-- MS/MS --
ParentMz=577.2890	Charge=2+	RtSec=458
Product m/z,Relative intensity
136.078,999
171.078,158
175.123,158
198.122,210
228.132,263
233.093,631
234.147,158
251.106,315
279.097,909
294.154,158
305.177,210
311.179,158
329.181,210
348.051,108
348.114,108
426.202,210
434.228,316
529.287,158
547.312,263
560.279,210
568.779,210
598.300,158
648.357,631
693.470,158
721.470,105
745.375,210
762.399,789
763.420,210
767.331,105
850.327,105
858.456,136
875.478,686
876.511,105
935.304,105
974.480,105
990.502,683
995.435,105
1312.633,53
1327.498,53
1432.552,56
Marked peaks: 234.147 = y2 | 305.177 = y3 | 434.228 = y4 | 547.312 = y5 | 648.357 = y6 | 762.399 = y7 | 875.478 = y8 | 990.502 = y9 | 279.097 = b2 | 745.375 = y7-NH3 | 858.456 = y8-NH3 | 251.106 = a2 | 568.779 = precursor-NH3^2 | 228.132 = int(LN) | 329.181 = int(LNT) | 136.078 = imm Y
Ranked matches: {"YDLNTIEASK": "99%"}
PTMs: none
Molecular formula: C50H80N12O19
Matched intensity: 65%
Bonds covered: 8 of 9
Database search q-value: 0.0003
Precursor neutral mass: 1152.563 Da

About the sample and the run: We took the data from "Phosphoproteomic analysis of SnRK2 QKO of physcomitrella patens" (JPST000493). Experimental condition: organism: Physcomitrella patens. The proteins were cleaved with trypsin. The experiment used TripleTOF 5600 as its mass spectrometer.